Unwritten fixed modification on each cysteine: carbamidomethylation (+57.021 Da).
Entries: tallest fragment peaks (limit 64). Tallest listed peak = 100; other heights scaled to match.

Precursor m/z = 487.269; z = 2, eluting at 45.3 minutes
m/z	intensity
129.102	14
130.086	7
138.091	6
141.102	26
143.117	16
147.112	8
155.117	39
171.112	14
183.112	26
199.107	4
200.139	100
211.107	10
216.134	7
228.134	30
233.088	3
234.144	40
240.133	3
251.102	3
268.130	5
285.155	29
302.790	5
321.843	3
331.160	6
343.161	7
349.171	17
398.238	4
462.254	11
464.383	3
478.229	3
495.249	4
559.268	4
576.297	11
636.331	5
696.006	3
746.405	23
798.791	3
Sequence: NIGINLDSK - near certain
PTMs: none | Chemical formula: C41H72N12O15 | Intensity explained: 73% | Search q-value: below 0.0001 | Observed mass: 972.523 Da | Stretches of unproven order: N1-I2
Peaks accounted for:
- y1-H2O+, 129.102
- y1-NH3+, 130.086
- int(IG-CO), 143.117
- y1+, 147.112
- int(IG), 171.112
- a2+, 200.139
- b2-NH3+, 211.107
- y2-H2O+, 216.134
- b2+, 228.134
- y2+, 234.144
- b3-NH3+, 268.130
- b3+, 285.155
- y3-H2O+, 331.160
- int(NLD), 343.161
- y3+, 349.171
- b4+, 398.238
- y4+, 462.254
- y5-NH3+, 559.268
- y5+, 576.297
- y7+, 746.405

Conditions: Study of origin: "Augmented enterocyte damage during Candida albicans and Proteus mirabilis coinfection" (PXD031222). Species listed for the study: Candida albicans and Proteus mirabilis HI4320. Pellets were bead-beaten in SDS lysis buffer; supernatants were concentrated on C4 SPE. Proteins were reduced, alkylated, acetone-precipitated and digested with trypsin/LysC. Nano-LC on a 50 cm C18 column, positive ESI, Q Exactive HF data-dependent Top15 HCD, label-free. The protease here was trypsin. Note that the instrument was Q Exactive HF.